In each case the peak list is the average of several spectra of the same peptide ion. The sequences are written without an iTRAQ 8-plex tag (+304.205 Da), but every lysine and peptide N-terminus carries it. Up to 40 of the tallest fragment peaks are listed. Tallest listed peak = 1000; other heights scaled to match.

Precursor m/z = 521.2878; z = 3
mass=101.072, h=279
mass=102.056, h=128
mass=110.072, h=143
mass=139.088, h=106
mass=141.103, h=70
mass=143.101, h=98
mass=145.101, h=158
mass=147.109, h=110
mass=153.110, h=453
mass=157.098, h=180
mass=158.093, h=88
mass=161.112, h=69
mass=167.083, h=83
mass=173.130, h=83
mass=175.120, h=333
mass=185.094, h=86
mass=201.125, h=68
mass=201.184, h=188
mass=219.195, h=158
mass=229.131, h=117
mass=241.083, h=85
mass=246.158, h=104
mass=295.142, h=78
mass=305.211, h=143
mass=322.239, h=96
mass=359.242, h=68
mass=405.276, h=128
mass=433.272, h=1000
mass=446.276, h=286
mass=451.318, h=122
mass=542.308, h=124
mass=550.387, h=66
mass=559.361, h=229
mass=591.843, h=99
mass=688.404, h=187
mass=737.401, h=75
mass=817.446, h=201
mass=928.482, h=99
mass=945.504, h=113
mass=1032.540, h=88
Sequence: QPSQEELSIAR
Reliability: 0.99
Other contenders: none in contention
Protein's organism: Escherichia coli
Fragment annotation:
- y(1), 175.120
- y(2), 246.158
- y(3), 359.242
- y(4), 446.276
- y(5), 559.361
- y(6), 688.404
- y(7), 817.446
- y(8), 945.504
- y(9), 1032.540
- b(1), 433.272
- y(1)-NH3, 158.093
- y(2)-NH3, 229.131
- y(8)-NH3, 928.482
- a(1), 405.276
- internal PS-CO, 157.098
- internal PS-H2O, 167.083
- internal LS-CO, 173.130
- internal PS, 185.094
- internal LS, 201.125
- immonium Q, 101.072
- immonium E, 102.056
- intact tag, 305.211

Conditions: The origin of the sample is Escherichia coli. The experiment used HCD for fragmentation.